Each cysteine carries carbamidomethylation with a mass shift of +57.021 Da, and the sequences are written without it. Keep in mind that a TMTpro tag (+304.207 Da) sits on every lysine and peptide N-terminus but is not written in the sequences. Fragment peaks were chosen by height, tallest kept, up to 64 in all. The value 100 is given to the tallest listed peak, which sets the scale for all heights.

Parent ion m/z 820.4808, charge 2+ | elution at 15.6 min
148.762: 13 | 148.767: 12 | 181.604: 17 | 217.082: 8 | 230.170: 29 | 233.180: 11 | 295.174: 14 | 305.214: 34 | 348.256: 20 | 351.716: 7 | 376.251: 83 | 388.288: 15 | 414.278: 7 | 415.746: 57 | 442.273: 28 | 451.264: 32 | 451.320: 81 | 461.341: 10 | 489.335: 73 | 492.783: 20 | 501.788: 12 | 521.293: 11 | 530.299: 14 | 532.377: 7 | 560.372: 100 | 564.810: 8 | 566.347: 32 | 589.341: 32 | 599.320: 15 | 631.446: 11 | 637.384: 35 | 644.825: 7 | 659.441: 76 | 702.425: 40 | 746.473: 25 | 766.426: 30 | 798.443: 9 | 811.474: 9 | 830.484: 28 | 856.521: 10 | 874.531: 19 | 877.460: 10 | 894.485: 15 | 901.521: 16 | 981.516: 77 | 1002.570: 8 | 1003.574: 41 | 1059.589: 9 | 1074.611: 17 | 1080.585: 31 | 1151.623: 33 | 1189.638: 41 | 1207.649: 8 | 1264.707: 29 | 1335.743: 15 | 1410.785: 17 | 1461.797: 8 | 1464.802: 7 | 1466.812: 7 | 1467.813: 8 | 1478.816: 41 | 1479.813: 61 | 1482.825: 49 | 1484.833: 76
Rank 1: ALAVSQEADK
Confidence: 0.99
Calculated monoisotopic mass: 1638.9438 Da | Bond coverage: 9 of 9 | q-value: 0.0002 | Species: Mus musculus | Observed mass: 1638.947 Da
Interpreted peaks: b3 at 560.372, b1 at 376.251, y1 at 451.320, y6 at 981.516, b4 at 659.441, b2 at 489.335, b7 at 1003.574, b9 at 1189.638, y3 at 637.384, tag ion at 305.214, y8 at 1151.623, y2 at 566.347, y7 at 1080.585, y4 at 766.426, y9 at 1264.707, b5 at 746.473, a1 at 348.256, b6 at 874.531, b8 at 1074.611, y5 at 894.485, a4 at 631.446, b6-18 at 856.521, y5-17 at 877.460, a2 at 461.341, p-18^2+ at 811.474, a3 at 532.377

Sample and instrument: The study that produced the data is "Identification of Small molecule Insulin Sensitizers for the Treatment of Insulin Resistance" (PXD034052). Origin (species): Mus musculus. Experimental condition: multiplex: pooled TMTpro-16plex channels of mixed experimental conditions. The digestion used trypsin. Mass spectrometer: Orbitrap Eclipse. Fragmentation method: HCD.